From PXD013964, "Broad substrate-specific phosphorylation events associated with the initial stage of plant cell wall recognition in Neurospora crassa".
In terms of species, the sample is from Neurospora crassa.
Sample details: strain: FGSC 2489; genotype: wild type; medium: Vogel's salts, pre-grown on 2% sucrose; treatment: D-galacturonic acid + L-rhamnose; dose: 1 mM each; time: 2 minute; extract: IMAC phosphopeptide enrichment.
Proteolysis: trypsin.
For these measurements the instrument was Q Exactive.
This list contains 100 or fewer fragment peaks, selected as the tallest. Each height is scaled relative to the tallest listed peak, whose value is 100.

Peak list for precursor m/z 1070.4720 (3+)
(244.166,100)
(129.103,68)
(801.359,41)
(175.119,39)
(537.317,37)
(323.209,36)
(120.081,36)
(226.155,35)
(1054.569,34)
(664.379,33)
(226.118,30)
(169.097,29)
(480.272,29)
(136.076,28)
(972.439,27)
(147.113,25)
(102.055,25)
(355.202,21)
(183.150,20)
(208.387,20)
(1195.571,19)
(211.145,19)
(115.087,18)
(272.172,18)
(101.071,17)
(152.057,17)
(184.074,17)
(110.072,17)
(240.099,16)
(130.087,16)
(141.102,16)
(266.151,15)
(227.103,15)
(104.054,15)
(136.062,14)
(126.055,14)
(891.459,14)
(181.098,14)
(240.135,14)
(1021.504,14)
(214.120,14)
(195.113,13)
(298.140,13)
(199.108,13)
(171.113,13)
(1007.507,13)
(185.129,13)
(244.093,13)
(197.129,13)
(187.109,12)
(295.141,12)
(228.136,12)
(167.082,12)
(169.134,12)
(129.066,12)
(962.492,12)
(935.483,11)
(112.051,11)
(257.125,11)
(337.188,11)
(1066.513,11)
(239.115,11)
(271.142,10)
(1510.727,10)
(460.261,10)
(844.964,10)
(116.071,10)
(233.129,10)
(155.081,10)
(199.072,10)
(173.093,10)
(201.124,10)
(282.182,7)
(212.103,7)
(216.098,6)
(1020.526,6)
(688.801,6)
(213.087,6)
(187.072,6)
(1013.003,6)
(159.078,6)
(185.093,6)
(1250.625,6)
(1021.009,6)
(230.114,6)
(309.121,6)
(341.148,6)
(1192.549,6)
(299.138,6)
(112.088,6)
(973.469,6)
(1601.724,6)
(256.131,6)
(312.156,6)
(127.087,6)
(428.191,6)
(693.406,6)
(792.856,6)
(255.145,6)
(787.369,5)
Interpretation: VSEPPKPVETGEMEPQS(ph)DDDAGGFEKEPK (probable)
Mods: phosphorylation on S17 | Calculated mass: 3208.3795 Da | Precursor error: +4.6 ppm | Cleavages seen: 8 of 28 | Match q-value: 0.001 | Organism: Neurospora crassa | Residues whose order the peaks leave open: V1-S2, E3-E12, M13-E14, P15-D18, G22-E27
Identified fragments:
ion	m/z
y1	147.113
y2	244.166
y8	891.459
y9	962.492
y11	1192.549
b2	187.109
b12	1250.625
b14	1510.727
y1-H2O	129.103
y1-NH3	130.087
y2-H2O	226.155
y3-H2O	355.202
y13-H3PO4++	688.801
y15-H3PO4	1601.724
y15-H3PO4++	801.359
b2-H2O	169.097
b3-H2O	298.140
int. DAG	244.093
int. PPK	323.209
immonium Q	101.071
immonium E	102.055
immonium M	104.054
immonium F	120.081